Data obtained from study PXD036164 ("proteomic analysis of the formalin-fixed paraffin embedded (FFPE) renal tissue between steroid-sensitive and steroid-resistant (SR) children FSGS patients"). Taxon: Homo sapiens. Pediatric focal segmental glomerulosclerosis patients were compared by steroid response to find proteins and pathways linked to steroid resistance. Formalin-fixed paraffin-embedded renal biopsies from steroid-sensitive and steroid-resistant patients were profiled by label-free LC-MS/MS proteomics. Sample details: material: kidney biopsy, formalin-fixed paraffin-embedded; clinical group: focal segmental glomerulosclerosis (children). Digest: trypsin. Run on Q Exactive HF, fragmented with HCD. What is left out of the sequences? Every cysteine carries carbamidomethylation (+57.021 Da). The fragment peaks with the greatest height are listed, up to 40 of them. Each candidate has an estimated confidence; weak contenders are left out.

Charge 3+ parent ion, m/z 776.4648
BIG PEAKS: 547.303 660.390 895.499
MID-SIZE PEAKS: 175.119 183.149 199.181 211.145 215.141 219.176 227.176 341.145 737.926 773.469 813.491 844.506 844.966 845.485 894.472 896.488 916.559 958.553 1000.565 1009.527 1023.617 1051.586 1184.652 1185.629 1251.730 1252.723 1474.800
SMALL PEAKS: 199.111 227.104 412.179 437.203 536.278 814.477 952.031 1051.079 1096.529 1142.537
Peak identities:
175.119  y1
199.181  a2
227.176  b2
660.390  y6
737.926  y13++
844.966  y15++
895.499  y16++
916.559  y8
952.031  y17++
1000.565  y18++
1023.617  b10-H2O
1051.079  y19++
1051.586  y19++ iso1
1474.800  y13
Candidate: LLTPITTLTSEQIQKLLASTR, probability 0.90
Modified residues: none
Precursor error: +10.9 ppm
Backbone bonds with an ion: 9 of 20
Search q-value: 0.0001
Species: Homo sapiens
Observed mass: 2326.373 Da
Stretches of unproven order: T7-L8, T9-I13, Q14-K15, L16-T20